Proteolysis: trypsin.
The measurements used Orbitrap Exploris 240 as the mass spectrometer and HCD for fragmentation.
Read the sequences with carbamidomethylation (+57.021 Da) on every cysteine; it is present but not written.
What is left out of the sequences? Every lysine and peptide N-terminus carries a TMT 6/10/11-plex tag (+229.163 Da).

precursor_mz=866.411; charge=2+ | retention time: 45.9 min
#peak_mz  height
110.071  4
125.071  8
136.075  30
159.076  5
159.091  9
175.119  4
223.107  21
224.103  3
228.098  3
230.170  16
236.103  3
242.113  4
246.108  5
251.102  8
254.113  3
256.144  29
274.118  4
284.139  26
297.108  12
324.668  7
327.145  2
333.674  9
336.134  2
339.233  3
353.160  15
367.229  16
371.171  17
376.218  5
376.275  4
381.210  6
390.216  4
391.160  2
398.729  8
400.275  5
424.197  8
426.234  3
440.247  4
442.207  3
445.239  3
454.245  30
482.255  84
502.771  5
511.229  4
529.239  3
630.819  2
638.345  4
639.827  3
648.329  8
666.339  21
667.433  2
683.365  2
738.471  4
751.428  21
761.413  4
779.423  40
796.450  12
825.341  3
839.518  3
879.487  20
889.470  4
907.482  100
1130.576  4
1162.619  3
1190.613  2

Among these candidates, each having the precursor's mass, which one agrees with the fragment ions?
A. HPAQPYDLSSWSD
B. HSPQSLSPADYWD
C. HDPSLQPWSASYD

Choice C, HDPSLQPWSASYD.

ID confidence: very high, 99%
Assigned peaks:
297.108: y2
825.341: y7
367.229: b1
482.255: b2
666.339: b4
779.423: b5
907.482: b6
454.245: b6²⁺
502.771: b7²⁺
1190.613: b8
648.329: b4-H2O
761.413: b5-H2O
889.470: b6-H2O
445.239: b6-H2O²⁺
630.819: b9-NH3²⁺
339.233: a1
638.345: a4
751.428: a5
879.487: a6
1162.619: a8
159.076: internal-SA
223.107: internal-SY-CO
228.098: internal-SAS-H2O
246.108: internal-SAS
251.102: internal-SY
256.144: internal-PW-CO
274.118: internal-WS
284.139: internal-PW
353.160: internal-PWS-H2O
371.171: internal-PWS
426.234: internal-PSLQ
442.207: internal-PWSA
529.239: internal-PWSAS
110.071: immonium H
136.075: immonium Y
159.091: immonium W
230.170: cleaved tag